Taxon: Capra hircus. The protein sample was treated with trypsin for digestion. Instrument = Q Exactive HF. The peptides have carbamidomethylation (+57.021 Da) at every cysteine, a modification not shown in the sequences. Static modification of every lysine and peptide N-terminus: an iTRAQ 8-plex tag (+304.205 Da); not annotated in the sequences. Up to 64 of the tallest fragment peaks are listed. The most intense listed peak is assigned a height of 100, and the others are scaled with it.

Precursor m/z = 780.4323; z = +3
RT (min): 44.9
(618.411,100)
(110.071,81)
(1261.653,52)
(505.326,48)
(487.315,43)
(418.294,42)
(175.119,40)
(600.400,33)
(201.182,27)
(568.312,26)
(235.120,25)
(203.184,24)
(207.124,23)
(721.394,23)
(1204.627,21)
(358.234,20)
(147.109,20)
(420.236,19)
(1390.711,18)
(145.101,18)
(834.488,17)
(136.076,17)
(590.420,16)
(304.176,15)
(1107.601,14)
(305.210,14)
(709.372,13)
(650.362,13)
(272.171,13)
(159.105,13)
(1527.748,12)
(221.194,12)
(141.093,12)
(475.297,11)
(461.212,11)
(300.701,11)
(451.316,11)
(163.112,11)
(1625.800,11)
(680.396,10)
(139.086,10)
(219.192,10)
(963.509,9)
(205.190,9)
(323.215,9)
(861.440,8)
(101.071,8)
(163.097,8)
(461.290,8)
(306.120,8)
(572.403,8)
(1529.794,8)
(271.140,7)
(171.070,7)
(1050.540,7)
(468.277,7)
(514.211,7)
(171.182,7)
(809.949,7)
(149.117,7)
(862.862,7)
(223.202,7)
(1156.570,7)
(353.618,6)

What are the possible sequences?
LSLPPHEGPGSELAAGALYR
Posterior probability: 90%

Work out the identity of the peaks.
110.071: imm(H) | 136.076: imm(Y) | 175.119: y1 | 207.124: PH-CO internal | 235.120: PH internal | 271.140: AAGA internal | 305.210: whole tag | 418.294: b1 | 461.212: PPHE internal | 475.297: b6²⁺ | 487.315: b2-H2O | 505.326: b2 | 590.420: a3 | 600.400: b3-H2O | 618.411: b3 | 650.362: y6 | 721.394: y7 | 809.949: b13²⁺ | 834.488: y8 | 861.440: y17²⁺ | 963.509: y9 | 1050.540: y10 | 1107.601: y11 | 1204.627: y12 | 1261.653: y13 | 1390.711: y14 | 1527.748: y15

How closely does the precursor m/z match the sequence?
The calculated value is m/z 780.4269, and the resulting error is +6.9 ppm.